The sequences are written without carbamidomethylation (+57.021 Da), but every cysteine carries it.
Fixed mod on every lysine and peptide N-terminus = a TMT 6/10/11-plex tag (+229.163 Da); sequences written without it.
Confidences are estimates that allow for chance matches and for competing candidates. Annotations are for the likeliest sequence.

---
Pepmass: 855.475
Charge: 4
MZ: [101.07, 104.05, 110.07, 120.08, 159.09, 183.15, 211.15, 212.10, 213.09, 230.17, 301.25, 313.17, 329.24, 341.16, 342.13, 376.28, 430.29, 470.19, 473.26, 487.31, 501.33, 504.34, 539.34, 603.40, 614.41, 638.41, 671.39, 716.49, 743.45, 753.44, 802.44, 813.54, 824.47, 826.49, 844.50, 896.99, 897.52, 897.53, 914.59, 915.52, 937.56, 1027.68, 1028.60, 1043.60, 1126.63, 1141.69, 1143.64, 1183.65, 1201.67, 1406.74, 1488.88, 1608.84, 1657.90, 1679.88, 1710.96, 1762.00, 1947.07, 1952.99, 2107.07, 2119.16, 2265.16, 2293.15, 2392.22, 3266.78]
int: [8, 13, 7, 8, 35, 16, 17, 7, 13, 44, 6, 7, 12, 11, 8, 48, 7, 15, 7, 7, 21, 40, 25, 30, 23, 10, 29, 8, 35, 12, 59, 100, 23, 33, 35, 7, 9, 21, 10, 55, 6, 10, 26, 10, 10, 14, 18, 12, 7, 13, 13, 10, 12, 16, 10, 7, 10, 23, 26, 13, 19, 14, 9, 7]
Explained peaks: nothing assigned
Matches: no reliable match

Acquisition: Sample source (organism): Cupriavidus necator H16. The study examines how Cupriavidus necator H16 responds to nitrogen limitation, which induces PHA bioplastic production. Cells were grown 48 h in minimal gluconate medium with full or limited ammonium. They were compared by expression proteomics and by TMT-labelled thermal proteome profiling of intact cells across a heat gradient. Proteins were proteolysed with trypsin. Spectrometer: Q Exactive. The software merged each recognised isotope cluster into one peak at charge 1.